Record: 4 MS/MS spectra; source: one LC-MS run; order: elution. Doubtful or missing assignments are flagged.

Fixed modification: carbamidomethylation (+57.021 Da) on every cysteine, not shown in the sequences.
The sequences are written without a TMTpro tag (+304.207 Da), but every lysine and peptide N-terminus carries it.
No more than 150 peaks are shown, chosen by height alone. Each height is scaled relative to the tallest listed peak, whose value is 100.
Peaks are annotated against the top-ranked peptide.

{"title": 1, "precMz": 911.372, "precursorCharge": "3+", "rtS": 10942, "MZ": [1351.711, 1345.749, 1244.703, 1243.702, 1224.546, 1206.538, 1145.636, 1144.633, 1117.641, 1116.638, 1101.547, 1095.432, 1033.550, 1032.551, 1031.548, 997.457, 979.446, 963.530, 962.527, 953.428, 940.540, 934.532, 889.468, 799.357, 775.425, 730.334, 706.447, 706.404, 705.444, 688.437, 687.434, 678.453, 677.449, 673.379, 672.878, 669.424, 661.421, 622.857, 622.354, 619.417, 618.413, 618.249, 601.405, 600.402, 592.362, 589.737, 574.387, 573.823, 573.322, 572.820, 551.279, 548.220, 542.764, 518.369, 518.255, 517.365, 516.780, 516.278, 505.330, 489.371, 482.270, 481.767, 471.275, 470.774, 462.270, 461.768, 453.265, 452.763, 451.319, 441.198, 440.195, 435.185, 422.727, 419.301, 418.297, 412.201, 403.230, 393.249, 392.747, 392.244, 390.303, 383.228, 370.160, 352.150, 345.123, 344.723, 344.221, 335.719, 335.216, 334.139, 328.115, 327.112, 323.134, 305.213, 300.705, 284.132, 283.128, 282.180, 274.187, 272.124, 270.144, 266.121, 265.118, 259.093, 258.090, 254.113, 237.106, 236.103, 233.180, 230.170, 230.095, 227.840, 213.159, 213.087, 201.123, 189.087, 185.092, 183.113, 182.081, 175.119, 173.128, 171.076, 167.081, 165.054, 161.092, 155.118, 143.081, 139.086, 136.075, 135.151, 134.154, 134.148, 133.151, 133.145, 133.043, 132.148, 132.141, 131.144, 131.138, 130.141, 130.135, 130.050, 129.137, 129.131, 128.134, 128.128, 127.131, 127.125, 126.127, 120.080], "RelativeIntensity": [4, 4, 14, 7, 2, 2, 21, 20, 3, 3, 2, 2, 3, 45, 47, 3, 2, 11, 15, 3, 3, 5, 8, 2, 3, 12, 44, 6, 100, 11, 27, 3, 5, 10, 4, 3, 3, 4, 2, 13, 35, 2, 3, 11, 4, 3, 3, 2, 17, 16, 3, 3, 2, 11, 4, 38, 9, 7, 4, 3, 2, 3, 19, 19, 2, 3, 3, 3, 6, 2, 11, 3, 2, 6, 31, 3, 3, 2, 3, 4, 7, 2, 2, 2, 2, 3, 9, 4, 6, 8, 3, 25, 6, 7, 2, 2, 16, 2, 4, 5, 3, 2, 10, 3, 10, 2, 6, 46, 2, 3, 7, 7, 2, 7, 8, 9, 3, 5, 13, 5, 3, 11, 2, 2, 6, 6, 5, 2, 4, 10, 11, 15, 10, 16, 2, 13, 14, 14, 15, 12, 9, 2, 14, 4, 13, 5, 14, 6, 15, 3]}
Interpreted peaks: reporter (126.127), reporter (127.125), reporter (127.131), reporter (128.128), reporter (128.134), reporter (129.131), reporter (129.137), reporter (130.135), reporter (130.141), reporter (131.138), reporter (131.144), reporter (132.141), reporter (132.148), reporter (133.145), reporter (133.151), reporter (134.148), reporter (134.154), reporter (135.151), y1 (175.119), y2 (274.187), tag ion (305.213), b1 (392.244), y3 (403.230), b2 (505.330), y4 (518.255), y9++ (548.220), y10-H3PO4++ (589.737), b3 (592.362), y11-H3PO4++ (618.249), b4 (706.404), y6 (730.334), b5-H3PO4 (775.425), y7-H3PO4 (799.357), b6-H3PO4 (889.468), y9-H3PO4 (997.457), y9 (1095.432), b8-H3PO4 (1101.547)
Putative peptide: SLSNS(+79.97)NPDISGT(+79.97)PTS(+79.97)PDDEVR
Assignment confidence: moderate
Runners-up: SLSNS(+79.97)NPDIS(+79.97)GTPTS(+79.97)PDDEVR [very low]
The site of the modification is ambiguous.

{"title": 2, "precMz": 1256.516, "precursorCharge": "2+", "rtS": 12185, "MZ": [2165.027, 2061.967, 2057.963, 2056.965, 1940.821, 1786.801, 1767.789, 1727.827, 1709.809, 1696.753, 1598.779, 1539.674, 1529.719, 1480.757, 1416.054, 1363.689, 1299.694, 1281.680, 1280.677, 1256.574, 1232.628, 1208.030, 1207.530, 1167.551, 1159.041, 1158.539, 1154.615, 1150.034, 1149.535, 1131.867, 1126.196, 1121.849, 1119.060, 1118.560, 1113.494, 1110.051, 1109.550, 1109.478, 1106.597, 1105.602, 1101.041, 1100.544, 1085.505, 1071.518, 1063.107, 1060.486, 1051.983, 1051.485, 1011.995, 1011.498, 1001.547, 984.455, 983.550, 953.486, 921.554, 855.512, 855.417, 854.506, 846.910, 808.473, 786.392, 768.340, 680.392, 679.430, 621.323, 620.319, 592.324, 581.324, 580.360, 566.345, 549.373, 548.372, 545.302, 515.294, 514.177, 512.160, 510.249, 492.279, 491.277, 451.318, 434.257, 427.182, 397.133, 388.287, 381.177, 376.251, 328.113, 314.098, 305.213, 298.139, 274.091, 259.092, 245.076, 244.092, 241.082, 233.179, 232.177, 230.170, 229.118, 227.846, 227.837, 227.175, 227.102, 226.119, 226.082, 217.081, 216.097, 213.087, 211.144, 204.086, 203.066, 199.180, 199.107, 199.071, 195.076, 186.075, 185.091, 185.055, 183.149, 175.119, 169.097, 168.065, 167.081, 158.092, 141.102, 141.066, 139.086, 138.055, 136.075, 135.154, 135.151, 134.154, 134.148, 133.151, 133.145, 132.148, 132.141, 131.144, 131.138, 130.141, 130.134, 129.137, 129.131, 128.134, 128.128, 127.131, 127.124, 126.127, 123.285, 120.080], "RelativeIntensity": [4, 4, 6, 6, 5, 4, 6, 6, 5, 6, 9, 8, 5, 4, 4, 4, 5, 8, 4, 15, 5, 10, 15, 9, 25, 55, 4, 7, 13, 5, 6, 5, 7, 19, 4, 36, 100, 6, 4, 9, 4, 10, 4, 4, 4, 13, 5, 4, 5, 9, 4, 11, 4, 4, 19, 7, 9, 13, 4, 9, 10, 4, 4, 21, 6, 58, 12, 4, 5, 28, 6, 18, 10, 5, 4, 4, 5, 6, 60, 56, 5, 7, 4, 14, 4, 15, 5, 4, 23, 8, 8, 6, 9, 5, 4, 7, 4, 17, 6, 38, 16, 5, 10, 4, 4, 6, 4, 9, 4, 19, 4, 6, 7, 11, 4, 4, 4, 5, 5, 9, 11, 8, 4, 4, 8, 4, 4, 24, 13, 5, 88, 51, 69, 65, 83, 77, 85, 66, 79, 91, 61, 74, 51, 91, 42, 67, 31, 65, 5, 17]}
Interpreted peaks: reporter (126.127), reporter (127.124), reporter (127.131), reporter (128.128), reporter (128.134), reporter (129.131), reporter (129.137), reporter (130.134), reporter (130.141), reporter (131.138), reporter (131.144), reporter (132.141), reporter (132.148), reporter (133.145), reporter (133.151), reporter (134.148), reporter (134.154), reporter (135.151), reporter (135.154), tag ion (305.213), b1 (376.251), y1 (451.318), b2 (491.277), b2 M+1 (492.279), y2 (566.345), a3 (592.324), b3 (620.319), b3 M+1 (621.323), y3 (679.430), b5-H3PO4 (786.392), y4 (808.473), y5 (921.554), y7-H3PO4 (1105.602), y7-H3PO4 M+1 (1106.597), precursor-H3PO4++ (1207.530), precursor-H3PO4++ M+1 (1208.030), y9-H3PO4 (1363.689)
Putative peptide: ADEPS(+79.97)S(+79.97)EES(+79.97)DLEIDK
Assignment confidence: very high
PTMs: phosphorylation on S5, phosphorylation on S6 and phosphorylation on S9
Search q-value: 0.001

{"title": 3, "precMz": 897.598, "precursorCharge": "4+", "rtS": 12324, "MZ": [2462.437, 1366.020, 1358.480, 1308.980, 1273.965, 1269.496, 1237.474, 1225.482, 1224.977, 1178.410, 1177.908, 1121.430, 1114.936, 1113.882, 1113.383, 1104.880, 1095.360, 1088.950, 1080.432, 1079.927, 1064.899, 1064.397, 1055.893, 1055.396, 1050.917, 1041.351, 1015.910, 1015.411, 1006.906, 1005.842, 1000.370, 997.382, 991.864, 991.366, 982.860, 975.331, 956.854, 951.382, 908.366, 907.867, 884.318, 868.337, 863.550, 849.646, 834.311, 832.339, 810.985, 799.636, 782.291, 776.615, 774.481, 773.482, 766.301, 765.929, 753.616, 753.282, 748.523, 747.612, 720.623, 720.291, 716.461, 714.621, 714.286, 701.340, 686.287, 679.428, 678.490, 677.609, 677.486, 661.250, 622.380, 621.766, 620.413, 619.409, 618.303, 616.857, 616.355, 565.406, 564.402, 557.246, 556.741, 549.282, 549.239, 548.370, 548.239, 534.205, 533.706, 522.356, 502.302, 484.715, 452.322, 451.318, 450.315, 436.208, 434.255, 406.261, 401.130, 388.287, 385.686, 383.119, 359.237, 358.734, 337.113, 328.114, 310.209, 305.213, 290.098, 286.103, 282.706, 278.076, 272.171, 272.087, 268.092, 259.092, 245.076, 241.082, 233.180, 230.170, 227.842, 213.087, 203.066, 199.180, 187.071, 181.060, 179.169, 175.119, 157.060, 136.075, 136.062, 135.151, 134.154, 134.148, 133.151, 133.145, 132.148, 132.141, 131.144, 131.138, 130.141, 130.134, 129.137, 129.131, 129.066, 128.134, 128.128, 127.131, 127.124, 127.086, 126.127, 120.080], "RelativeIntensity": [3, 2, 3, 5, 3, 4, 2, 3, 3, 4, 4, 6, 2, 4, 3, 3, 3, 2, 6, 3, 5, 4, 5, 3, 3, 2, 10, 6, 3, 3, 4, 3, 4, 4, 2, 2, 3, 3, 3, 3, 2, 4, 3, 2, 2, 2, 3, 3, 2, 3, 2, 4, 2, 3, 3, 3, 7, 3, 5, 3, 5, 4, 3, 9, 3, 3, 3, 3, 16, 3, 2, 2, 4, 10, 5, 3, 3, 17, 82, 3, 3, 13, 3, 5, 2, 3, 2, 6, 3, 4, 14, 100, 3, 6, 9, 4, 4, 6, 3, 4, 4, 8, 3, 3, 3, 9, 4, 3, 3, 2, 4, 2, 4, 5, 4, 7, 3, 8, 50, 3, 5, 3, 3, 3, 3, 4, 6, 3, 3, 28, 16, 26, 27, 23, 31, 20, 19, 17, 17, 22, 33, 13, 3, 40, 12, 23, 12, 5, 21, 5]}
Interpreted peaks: -
Putative peptide: no peptide assigned

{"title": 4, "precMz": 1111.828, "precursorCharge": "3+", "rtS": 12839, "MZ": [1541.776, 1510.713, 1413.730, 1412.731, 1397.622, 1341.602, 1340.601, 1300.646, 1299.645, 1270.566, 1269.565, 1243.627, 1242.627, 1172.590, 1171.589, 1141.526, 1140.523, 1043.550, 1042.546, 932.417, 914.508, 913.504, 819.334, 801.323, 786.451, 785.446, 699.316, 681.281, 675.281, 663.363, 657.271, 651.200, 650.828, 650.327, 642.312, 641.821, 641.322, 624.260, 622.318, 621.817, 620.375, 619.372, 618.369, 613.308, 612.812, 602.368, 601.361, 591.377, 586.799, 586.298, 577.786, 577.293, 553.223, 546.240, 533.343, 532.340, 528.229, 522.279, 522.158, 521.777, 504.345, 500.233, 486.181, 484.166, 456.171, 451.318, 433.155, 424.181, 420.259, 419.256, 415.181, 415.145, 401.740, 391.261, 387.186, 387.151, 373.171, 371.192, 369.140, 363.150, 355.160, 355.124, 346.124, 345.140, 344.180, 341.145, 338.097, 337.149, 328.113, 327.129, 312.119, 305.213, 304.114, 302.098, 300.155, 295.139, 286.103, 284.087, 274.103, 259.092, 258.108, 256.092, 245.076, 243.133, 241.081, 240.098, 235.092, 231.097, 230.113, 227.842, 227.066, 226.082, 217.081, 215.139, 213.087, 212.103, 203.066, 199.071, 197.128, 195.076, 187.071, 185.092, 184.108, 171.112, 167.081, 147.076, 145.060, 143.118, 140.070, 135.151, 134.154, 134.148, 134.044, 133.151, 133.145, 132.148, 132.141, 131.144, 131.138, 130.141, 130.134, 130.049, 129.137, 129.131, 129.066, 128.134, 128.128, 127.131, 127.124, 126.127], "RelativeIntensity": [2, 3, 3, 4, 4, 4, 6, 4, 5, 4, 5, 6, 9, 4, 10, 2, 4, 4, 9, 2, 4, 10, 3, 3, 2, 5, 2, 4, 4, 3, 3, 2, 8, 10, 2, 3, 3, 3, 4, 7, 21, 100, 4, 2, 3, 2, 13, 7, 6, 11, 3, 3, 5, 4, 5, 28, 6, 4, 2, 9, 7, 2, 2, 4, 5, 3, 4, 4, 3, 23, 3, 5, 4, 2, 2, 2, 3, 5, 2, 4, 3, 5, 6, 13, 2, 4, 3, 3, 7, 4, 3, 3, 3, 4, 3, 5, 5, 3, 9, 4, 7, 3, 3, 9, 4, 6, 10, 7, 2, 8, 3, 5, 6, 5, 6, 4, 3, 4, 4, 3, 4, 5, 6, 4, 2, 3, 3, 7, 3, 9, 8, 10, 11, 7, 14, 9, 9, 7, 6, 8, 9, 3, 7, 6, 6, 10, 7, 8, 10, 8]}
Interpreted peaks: reporter (126.127), reporter (127.124), reporter (127.131), reporter (128.128), reporter (128.134), int(AG) (129.066), reporter (129.131), reporter (129.137), reporter (130.134), reporter (130.141), reporter (131.138), reporter (131.144), reporter (132.141), reporter (132.148), reporter (133.145), reporter (133.151), reporter (134.148), reporter (134.154), reporter (135.151), int(GL-CO) (143.118), int(SG) (145.060), int(SP-H2O) (167.081), int(GL) (171.112), int(SP) (185.092), int(GE) (187.071), int(SD) (203.066), int(QT-H2O) (212.103), int(TE-H2O) (213.087), int(LE-CO) (215.139), y2-H2O (217.081), int(ED-H2O) (227.066), int(QT) (230.113), int(TE) (231.097), y2 (235.092), int(QE-H2O) (240.098), int(EE-H2O) (241.081), int(LE) (243.133), int(ED) (245.076), int(SGE-H2O) (256.092), int(QE) (258.108), int(EE) (259.092), int(SGE) (274.103), int(EDG-H2O) (284.087), int(SDT-H2O) (286.103), int(GLE) (300.155), int(EDG) (302.098), int(SDT) (304.114), tag ion (305.213), int(TEL) (344.180), y3-H2O (345.140), y3-NH3 (346.124), y3 (363.150), int(QEE-H2O) (369.140), int(LEQ) (371.192), int(VSGE) (373.171), int(QEE) (387.151), int(SGEI) (387.186), a1 (391.261), int(GLED) (415.181), b1 (419.256), b1 M+1 (420.259), int(SDTE) (433.155), int(ELEQ) (500.233), a2 (504.345), int(PS(+79.97)QE) (522.158), b2 (532.340), b2 M+1 (533.343), a3 (591.377), b3-H2O (601.361), b3-H2O M+1 (602.368), b3 (619.372), b3 M+1 (620.375), int(PS(+79.97)QEE) (651.200), b5-H3PO4 (785.446), b5-H3PO4 M+1 (786.451), b6-H3PO4 (913.504), b6-H3PO4 M+1 (914.508), b7-H3PO4 (1042.546), b7-H3PO4 M+1 (1043.550), b7 (1140.523), b7 M+1 (1141.526), b8-H3PO4 (1171.589), b8-H3PO4 M+1 (1172.590), b9-H3PO4 (1242.627), b9-H3PO4 M+1 (1243.627), b8 (1269.565), b8 M+1 (1270.566), b10-H3PO4 (1299.645), b10-H3PO4 M+1 (1300.646), b9 (1340.601), b9 M+1 (1341.602), b10 (1397.622), b11-H3PO4 (1412.731), b11-H3PO4 M+1 (1413.730), b11 (1510.713), b12-H3PO4 (1541.776)
Putative peptide: NLSPS(+79.97)QEEAGLEDGVSGEISDTELEQTD
Assignment confidence: moderate
Runners-up: NLS(+79.97)PSQEEAGLEDGVSGEISDTELEQTD [very low]
The site of the modification is ambiguous.

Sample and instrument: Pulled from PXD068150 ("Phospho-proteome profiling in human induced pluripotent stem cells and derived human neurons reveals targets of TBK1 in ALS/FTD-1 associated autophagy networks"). Origin (species): Homo sapiens. Recorded for this sample: method: TMTpro 18-plex, Orbitrap HCD MS2. Digested with trypsin. Fragmentation was carried out by HCD.